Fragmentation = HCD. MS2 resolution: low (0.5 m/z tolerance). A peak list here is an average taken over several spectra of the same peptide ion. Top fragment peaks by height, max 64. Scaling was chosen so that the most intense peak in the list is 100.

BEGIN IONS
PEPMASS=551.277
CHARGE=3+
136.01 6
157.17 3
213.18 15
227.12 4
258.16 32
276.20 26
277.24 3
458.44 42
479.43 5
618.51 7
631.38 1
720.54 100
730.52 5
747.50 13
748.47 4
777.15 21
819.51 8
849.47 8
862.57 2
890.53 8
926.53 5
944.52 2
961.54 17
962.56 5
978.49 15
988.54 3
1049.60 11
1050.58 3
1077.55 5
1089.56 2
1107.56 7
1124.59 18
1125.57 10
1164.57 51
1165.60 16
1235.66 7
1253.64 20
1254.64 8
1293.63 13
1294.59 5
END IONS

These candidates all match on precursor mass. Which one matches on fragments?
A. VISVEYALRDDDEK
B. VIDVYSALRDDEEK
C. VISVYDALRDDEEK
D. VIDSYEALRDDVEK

Answer: A (VISVEYALRDDDEK).

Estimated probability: 99%
Assignments: [(276.20, "y2"), (890.53, "y7"), (961.54, "y8"), (1124.59, "y9"), (1253.64, "y10"), (720.54, "y12^2+"), (777.15, "y13^2+"), (213.18, "b2"), (258.16, "y2-18"), (944.52, "y8-17"), (1107.56, "y9-17"), (1235.66, "y10-18"), (618.51, "y10-18^2+"), (136.01, "imm. Y"), (962.56, "y8 13C"), (1125.57, "y9 13C"), (1254.64, "y10 13C")]